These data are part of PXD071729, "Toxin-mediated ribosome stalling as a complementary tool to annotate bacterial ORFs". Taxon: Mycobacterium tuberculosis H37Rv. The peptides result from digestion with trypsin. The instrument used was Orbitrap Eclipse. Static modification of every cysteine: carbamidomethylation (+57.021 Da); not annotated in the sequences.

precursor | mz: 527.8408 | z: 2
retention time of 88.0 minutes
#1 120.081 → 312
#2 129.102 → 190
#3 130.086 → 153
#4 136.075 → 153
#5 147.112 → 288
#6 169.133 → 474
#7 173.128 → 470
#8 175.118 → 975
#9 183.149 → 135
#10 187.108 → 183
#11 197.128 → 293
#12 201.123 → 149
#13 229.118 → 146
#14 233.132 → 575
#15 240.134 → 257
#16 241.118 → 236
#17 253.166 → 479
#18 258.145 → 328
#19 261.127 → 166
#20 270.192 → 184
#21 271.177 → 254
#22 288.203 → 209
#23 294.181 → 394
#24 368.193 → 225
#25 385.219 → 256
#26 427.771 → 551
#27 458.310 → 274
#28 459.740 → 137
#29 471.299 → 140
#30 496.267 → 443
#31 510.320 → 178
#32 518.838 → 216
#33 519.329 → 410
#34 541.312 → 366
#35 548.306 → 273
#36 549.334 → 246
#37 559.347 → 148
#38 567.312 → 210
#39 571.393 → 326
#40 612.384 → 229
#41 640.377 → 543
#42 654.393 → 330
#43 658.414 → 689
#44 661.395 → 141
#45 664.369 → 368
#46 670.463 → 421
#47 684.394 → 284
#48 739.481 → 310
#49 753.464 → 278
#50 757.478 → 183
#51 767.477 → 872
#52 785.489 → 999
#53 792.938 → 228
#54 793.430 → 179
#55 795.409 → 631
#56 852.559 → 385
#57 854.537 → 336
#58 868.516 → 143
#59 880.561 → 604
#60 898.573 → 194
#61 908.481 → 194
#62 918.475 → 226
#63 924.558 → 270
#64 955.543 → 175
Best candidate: LRDVLGLLR
Match probability: 0.99
Alternatives: none in contention
Elemental formula: C47H87N15O12
Bond coverage: 8 of 8
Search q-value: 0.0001
Source protein: Multifunctional 2-oxoglutarate metabolism enzyme (kgd, P9WIS5)
Measured neutral mass: 1053.667 Da
Order taken from the database: none
Assignments: 785.489 is y7; 175.118 is y1; 767.477 is b7; 880.561 is b8; 253.166 is b2-NH3; 670.463 is y6; 519.329 is precursor-NH3++; 654.393 is b6; 571.393 is y5; 739.481 is a7; 458.310 is y4; 924.558 is y8-NH3; 385.219 is b3; 271.177 is y2-NH3; 368.193 is b3-NH3; 518.838 is precursor-H2O++; 288.203 is y2; 270.192 is b2; 471.299 is y8++
Apparently also in the isolation window: SLPVVLIADK, charge 2, m/z 527.83; its peaks: 147.112 is y1; 201.123 is b2; 559.347 is y5; 658.414 is y6; 757.478 is y7; 854.537 is y8